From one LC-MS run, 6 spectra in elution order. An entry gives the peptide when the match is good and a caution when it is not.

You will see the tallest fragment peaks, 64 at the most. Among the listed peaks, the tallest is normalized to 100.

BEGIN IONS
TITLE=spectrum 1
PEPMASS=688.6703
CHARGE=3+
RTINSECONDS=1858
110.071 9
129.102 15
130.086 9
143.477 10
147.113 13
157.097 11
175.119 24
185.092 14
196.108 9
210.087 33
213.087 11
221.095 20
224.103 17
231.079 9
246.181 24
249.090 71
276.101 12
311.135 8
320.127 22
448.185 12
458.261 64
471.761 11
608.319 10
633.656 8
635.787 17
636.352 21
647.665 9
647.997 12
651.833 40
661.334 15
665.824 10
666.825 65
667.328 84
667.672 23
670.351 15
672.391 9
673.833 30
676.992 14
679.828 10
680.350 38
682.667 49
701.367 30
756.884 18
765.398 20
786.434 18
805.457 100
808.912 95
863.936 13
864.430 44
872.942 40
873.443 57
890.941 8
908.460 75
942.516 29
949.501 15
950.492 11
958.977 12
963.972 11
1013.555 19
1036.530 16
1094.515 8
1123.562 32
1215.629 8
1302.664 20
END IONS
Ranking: {"M[Oxidation]TAQSQVSW[Oxidation]AHPEYIKR": 0.90}
Formula: C90H138N26O28S | Matched intensity: 54% | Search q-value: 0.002 | Residues the ladder does not order: P12-K16
Labelled peaks:
Imm-H 110.071
y_1 175.119
b_2-64 185.092
a_2 221.095
b_2-18 231.079
b_2 249.090
b_3 320.127
b_4 448.185
y_7^2+ 471.761
y_9^2+ 608.319
y_10^2+ 651.833
prec-18^3+ 682.667
y_11^2+ 701.367
y_12-17^2+ 756.884
y_12^2+ 765.398
y_6 805.457
y_13^2+ 808.912
y_14-18^2+ 863.936
y_14-17^2+ 864.430
y_14^2+ 872.942
y_14^2+ 13C 873.443
y_15^2+ 908.460
y_7 942.516
y_16^2+ 958.977
y_8 1013.555
y_9 1215.629
y_10 1302.664

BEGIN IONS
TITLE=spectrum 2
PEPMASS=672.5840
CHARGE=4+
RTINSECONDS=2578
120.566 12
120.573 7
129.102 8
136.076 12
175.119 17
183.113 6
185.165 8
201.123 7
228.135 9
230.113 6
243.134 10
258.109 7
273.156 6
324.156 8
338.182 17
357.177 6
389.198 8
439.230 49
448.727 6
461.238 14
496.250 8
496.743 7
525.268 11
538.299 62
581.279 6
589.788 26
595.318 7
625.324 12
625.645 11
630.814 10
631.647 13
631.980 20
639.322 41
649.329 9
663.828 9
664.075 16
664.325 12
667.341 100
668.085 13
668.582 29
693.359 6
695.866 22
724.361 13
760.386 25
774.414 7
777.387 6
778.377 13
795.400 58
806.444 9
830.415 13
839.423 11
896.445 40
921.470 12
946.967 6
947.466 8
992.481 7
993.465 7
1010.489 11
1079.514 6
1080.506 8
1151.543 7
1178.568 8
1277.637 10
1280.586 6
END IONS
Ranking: {"SK[Carbamidomethyl]KYELDQEVIEASNTQEVTYR": 0.35, "[Carbamidomethyl]-SKKYELDQEVIEASNTQEVTYR": 0.30, "none of these": 0.35}
Positional isomers that this scan does not fully resolve.
Labelled peaks for the leading candidate:
Imm-Y 136.076
y_1 175.119
int VT-18 183.113
int VT 201.123
int TQ 230.113
int EL 243.134
int QE 258.109
b_2 273.156
y_2 338.182
int LDQ 357.177
y_6-18^2+ 389.198
y_3 439.230
y_7^2+ 448.727
b_7^2+ 461.238
y_8-18^2+ 496.743
b_8^2+ 525.268
y_4 538.299
b_9-17^2+ 581.279
b_9^2+ 589.788
b_10-17^2+ 630.814
b_16^3+ 631.647
b_16^3+ 13C 631.980
b_10^2+ 639.322
y_5-18 649.329
y_5 667.341
prec-18^4+ 668.085
b_5 693.359
b_11^2+ 695.866
b_12^2+ 760.386
y_6-18 777.387
y_6-17 778.377
y_6 795.400
b_6 806.444
b_14-18^2+ 830.415
b_14^2+ 839.423
y_7 896.445
b_7 921.470
b_16^2+ 946.967
b_16^2+ 13C 947.466
y_8-18 992.481
y_8-17 993.465
y_8 1010.489
y_9-18 1079.514
y_9-17 1080.506
y_10-17 1151.543
b_9 1178.568
b_10 1277.637
y_11-17 1280.586

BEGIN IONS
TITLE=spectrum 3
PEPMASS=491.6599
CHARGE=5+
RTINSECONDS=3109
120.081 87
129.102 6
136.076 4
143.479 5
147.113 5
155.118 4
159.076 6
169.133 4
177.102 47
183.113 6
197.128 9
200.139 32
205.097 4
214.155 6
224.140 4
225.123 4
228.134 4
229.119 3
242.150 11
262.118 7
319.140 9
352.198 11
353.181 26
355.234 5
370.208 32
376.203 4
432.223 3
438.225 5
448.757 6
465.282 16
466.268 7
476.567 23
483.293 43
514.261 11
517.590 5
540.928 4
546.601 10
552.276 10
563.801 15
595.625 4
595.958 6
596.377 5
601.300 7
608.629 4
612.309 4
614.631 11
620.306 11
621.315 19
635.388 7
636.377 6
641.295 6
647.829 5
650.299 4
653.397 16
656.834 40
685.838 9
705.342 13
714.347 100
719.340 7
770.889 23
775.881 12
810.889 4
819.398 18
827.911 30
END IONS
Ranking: {"QLQLLGFNIDADTEKREH[Carbamidomethyl]AAK": 0.45, "QLQLLGFNIDADTEKRE[Carbamidomethyl]HAAK": 0.20, "QLQLLGFNIDADTEK[Carbamidomethyl]REHAAK": 0.10, "none of these": 0.25}
Positional isomers that this scan does not fully resolve.
Labelled peaks for the leading candidate:
Imm-F 120.081
y_1-18 129.102
y_1 147.113
int GF-28 177.102
y_2-18 200.139
int GF 205.097
a_2 214.155
b_2-18 224.140
b_2-17 225.123
int NI 228.134
int ID 229.119
b_2 242.150
int FN 262.118
int GFN 319.140
b_3-18 352.198
b_3-17 353.181
int LQL 355.234
b_3 370.208
y_9^3+ 376.203
int LGFN 432.223
y_11^3+ 438.225
y_7^2+ 448.757
b_4-18 465.282
b_4-17 466.268
y_12^3+ 476.567
b_4 483.293
y_13^3+ 514.261
y_14^3+ 552.276
y_9^2+ 563.801
b_5 596.377
y_15^3+ 601.300
y_5 612.309
y_16^3+ 620.306
y_10^2+ 621.315
b_6-18 635.388
b_6-17 636.377
y_11-18^2+ 647.829
b_6 653.397
y_11^2+ 656.834
y_12-18^2+ 705.342
y_12^2+ 714.347
y_13^2+ 770.889
y_14-17^2+ 819.398
y_14^2+ 827.911

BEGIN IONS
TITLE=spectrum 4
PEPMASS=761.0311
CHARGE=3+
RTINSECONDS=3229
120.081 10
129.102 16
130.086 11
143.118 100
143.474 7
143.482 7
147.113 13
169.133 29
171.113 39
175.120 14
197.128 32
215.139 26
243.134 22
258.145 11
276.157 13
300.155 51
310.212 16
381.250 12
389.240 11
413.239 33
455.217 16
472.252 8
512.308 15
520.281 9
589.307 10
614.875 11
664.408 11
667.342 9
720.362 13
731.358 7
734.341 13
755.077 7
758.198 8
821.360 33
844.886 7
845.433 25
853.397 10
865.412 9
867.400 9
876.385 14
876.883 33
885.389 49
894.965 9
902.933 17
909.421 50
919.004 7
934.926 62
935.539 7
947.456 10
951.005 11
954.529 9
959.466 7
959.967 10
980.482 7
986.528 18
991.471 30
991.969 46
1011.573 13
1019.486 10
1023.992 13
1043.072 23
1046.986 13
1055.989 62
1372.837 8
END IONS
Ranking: not identified

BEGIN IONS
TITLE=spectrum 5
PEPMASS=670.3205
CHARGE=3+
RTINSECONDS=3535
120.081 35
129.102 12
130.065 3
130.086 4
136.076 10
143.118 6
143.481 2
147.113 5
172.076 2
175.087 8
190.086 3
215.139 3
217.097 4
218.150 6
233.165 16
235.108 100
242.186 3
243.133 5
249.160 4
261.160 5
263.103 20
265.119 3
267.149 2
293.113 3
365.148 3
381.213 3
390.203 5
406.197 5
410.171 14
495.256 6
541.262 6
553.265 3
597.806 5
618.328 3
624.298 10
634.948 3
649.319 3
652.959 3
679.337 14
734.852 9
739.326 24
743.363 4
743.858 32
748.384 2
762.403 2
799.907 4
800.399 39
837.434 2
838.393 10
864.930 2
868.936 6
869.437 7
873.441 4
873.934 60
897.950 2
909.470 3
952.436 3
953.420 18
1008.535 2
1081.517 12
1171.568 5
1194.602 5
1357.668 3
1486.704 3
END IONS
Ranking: {"DFFIEYLKDVN[Deamidated]ENYAK": 0.99}
Formula: C94H133N19O30 | Matched intensity: 85% | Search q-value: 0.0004 | Residues the ladder does not order: D1-F2
Labelled peaks:
Imm-F 120.081
y_1-18 129.102
y_1-17 130.086
Imm-Y 136.076
y_1 147.113
int IE-28 215.139
y_2 218.150
int FI-28 233.165
a_2 235.108
int LK 242.186
int IE 243.133
int FI 261.160
b_2 263.103
int EY-28 265.119
int EY 293.113
y_3 381.213
int FIE 390.203
int IEY 406.197
b_3 410.171
y_4 495.256
y_9^2+ 541.262
int FIEY 553.265
y_10^2+ 597.806
y_5 624.298
y_11^2+ 679.337
y_12-18^2+ 734.852
y_6 739.326
y_12^2+ 743.858
y_13^2+ 800.399
y_7 838.393
y_14-18^2+ 864.930
y_14^2+ 873.934
y_8 953.420
y_9 1081.517
b_9 1171.568
y_10 1194.602
y_11 1357.668
y_12 1486.704

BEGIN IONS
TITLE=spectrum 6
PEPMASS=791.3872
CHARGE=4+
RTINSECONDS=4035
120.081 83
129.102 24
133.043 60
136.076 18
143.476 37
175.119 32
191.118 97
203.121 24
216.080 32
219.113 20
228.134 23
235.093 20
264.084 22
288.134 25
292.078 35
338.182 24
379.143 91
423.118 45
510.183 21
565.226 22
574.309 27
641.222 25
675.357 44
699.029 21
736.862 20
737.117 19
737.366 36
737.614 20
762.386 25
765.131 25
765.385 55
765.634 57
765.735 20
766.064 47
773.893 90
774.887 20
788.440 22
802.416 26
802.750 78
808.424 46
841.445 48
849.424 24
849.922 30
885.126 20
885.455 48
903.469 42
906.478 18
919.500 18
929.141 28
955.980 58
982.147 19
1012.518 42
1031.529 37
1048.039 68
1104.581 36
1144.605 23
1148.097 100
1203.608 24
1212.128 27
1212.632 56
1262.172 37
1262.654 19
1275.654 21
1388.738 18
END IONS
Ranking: {"AFC[Carbamidomethyl]MMVQSLAINVH[Carbamidomethyl]DLMLQDITHVYR": 0.50, "AFC[Carbamidomethyl]MMVQSLAINVHD[Carbamidomethyl]LMLQDITHVYR": 0.20, "none of these": 0.30}
Positional isomers that this scan does not fully resolve.
Labelled peaks for the leading candidate:
Imm-F 120.081
Imm-C(cam) 133.043
Imm-Y 136.076
y_1 175.119
a_2 191.118
b_2 219.113
int VQ 228.134
int C[Carbamidomethyl]M-28 264.084
int C[Carbamidomethyl]M 292.078
y_2 338.182
b_3 379.143
int C[Carbamidomethyl]MM 423.118
b_4 510.183
y_4 574.309
b_5 641.222
y_5 675.357
y_17^3+ 699.029
y_24^4+ 736.862
y_24^4+ 13C 737.117
y_24^4+ 13C2 737.366
y_24^4+ 13C3 737.614
y_19^3+ 765.735
y_19^3+ 13C 766.064
y_6 788.440
y_20^3+ 808.424
y_21^3+ 841.445
y_13^2+ 849.424
y_13^2+ 13C 849.922
y_22^3+ 885.126
y_7-18 885.455
y_7 903.469
y_15^2+ 955.980
y_24^3+ 982.147
y_16^2+ 1012.518
y_8 1031.529
y_17^2+ 1048.039
y_18^2+ 1104.581
y_9 1144.605
y_19^2+ 1148.097
y_20-17^2+ 1203.608
y_20^2+ 1212.128
y_20^2+ 13C 1212.632
y_10 1275.654
y_11 1388.738

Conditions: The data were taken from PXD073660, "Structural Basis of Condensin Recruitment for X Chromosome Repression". Biological source: Caenorhabditis elegans. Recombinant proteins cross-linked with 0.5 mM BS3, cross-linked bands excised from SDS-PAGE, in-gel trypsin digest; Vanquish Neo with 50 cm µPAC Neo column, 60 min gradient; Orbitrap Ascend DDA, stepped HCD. Recorded for this sample: treatment: BS3 cross-linking; dose: 0.5 mM BS3; extract: in-gel trypsin digest of cross-linked bands. The protein sample was treated with trypsin for digestion. Measurements were performed with Orbitrap Ascend as the instrument.